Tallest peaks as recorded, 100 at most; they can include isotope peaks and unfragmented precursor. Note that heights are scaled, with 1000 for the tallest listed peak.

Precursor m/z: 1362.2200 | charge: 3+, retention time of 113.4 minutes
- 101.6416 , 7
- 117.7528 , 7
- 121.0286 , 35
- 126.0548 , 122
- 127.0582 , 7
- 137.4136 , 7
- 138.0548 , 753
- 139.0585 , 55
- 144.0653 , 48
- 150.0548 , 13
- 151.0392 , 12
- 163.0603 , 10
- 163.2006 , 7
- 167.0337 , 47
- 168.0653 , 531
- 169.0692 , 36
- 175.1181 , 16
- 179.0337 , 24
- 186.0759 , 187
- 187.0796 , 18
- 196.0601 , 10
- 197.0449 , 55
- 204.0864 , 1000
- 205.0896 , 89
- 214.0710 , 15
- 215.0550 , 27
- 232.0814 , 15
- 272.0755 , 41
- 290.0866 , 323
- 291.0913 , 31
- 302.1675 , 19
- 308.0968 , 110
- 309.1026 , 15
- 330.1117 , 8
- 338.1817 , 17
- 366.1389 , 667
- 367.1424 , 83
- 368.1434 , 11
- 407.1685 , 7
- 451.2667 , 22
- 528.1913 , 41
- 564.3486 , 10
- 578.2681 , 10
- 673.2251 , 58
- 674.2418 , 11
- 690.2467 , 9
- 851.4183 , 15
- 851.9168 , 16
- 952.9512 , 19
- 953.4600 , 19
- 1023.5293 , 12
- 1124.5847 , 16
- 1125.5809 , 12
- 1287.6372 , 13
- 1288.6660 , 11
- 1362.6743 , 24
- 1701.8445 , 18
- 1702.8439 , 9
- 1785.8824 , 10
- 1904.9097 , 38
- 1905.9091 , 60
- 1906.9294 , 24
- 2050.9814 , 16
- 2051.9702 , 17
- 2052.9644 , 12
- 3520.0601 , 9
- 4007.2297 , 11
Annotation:
138.0548 → ox HexNAc fragment
139.0585 → ox HexNAc fragment isotope
144.0653 → ox HexNAc fragment
168.0653 → ox HexNAc-2H2O
169.0692 → ox HexNAc-2H2O isotope
175.1181 → y1
186.0759 → ox HexNAc-H2O
187.0796 → ox HexNAc-H2O isotope
204.0864 → ox HexNAc
205.0896 → ox HexNAc isotope
290.0866 → ox NeuGc-H2O
291.0913 → ox NeuGc-H2O isotope
308.0968 → ox NeuGc
309.1026 → ox NeuGc isotope
338.1817 → y2
366.1389 → ox HexHexNAc
367.1424 → ox HexHexNAc isotope
368.1434 → ox HexHexNAc 2nd isotope
451.2667 → y3
528.1913 → ox Hex2HexNAc
851.4183 → Y0^2
851.9168 → Y0^2 isotope
952.9512 → Y1^2
953.4600 → Y1^2 isotope
1023.5293 → y8
1124.5847 → y9
1125.5809 → y9 isotope
1287.6372 → y10
1904.9097 → Y1
1905.9091 → Y1 isotope
2050.9814 → Y1+Fuc
2051.9702 → Y1+Fuc isotope
2052.9644 → Y1+Fuc 2nd isotope
ID: AQTN(HexNAc4Hex5Fuc1NeuGc2)YTC(cam)VAEILYR, 90%
PTMs: an N-glycan of composition HexNAc4Hex5Fuc1NeuGc2 on N4 and carbamidomethylation on C7; Matched intensity: 86%; Backbone bonds with an ion: 6 of 13; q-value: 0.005; Order taken from the database: A1-N4, C7-I11

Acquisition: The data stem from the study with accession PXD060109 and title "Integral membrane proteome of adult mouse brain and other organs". Species: Mus musculus. Conditions of this sample: genotype: wild type; material: spleen; extract: integral membrane fraction (carbonate-extracted); time: adult. Digestion enzyme: trypsin.